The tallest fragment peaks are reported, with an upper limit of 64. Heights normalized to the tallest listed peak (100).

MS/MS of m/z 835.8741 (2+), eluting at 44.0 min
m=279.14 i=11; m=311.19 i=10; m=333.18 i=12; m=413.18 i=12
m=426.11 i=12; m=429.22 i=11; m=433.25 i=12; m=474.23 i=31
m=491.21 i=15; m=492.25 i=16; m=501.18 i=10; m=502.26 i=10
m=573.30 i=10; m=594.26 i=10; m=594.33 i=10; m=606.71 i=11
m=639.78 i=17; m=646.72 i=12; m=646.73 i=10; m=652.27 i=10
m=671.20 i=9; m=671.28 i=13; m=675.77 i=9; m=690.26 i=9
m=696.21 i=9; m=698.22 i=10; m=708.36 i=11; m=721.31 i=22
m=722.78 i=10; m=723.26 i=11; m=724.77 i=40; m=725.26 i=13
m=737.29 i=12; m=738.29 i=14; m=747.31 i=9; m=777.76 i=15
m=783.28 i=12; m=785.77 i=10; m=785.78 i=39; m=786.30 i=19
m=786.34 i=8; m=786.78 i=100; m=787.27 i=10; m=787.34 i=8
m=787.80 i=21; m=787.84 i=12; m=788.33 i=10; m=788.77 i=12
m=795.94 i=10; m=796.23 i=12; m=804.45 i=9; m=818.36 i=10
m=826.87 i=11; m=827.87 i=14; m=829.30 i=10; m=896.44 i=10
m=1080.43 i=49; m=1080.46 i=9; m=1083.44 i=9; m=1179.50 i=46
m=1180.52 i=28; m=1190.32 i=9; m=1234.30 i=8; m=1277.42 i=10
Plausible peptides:
1) GTAYVVY[Phospho]EDIFDAK | 90%
Formula: C74H108N15O27P
Error: +3.6 ppm
Intensity explained: 24%
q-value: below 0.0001
Protein match: Splicing factor 3B subunit 6 (SF3B6, Q9Y3B4)
Location: 58-71
Identified fragments:
m=279.14 i=11 <none>; m=311.19 i=10 <none>; m=333.18 i=12 <y3>; m=413.18 i=12 <none>
m=426.11 i=12 <none>; m=429.22 i=11 <none>; m=433.25 i=12 <none>; m=474.23 i=31 <b5-H2O>
m=491.21 i=15 <int(DIFD)>; m=492.25 i=16 <b5>; m=501.18 i=10 <none>; m=502.26 i=10 <none>
m=573.30 i=10 <b6-H2O>; m=594.26 i=10 <none>; m=594.33 i=10 <none>; m=606.71 i=11 <none>
m=639.78 i=17 <y10++>; m=646.72 i=12 <none>; m=646.73 i=10 <none>; m=652.27 i=10 <none>
m=671.20 i=9 <none>; m=671.28 i=13 <none>; m=675.77 i=9 <none>; m=690.26 i=9 <none>
m=696.21 i=9 <none>; m=698.22 i=10 <none>; m=708.36 i=11 <y6>; m=721.31 i=22 <y11++>
m=722.78 i=10 <none>; m=723.26 i=11 <none>; m=724.77 i=40 <none>; m=725.26 i=13 <none>
m=737.29 i=12 <none>; m=738.29 i=14 <none>; m=747.31 i=9 <none>; m=777.76 i=15 <none>
m=783.28 i=12 <none>; m=785.77 i=10 <none>; m=785.78 i=39 <none>; m=786.30 i=19 <none>
m=786.34 i=8 <none>; m=786.78 i=100 <none>; m=787.27 i=10 <none>; m=787.34 i=8 <none>
m=787.80 i=21 <none>; m=787.84 i=12 <none>; m=788.33 i=10 <none>; m=788.77 i=12 <none>
m=795.94 i=10 <none>; m=796.23 i=12 <none>; m=804.45 i=9 <none>; m=818.36 i=10 <none>
m=826.87 i=11 <prec-H2O++>; m=827.87 i=14 <none>; m=829.30 i=10 <none>; m=896.44 i=10 <none>
m=1080.43 i=49 <y8>; m=1080.46 i=9 <none>; m=1083.44 i=9 <none>; m=1179.50 i=46 <y9>
m=1180.52 i=28 <none>; m=1190.32 i=9 <none>; m=1234.30 i=8 <none>; m=1277.42 i=10 <none>

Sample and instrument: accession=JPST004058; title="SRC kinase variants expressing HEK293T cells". The sample originates from Homo sapiens. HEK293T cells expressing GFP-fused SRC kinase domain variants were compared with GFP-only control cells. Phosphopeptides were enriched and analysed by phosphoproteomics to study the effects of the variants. Lysate digested with EasyPep Mini kit; phosphopeptides enriched with High-Select TiO2 kit; LC-MS/MS. Digest: trypsin.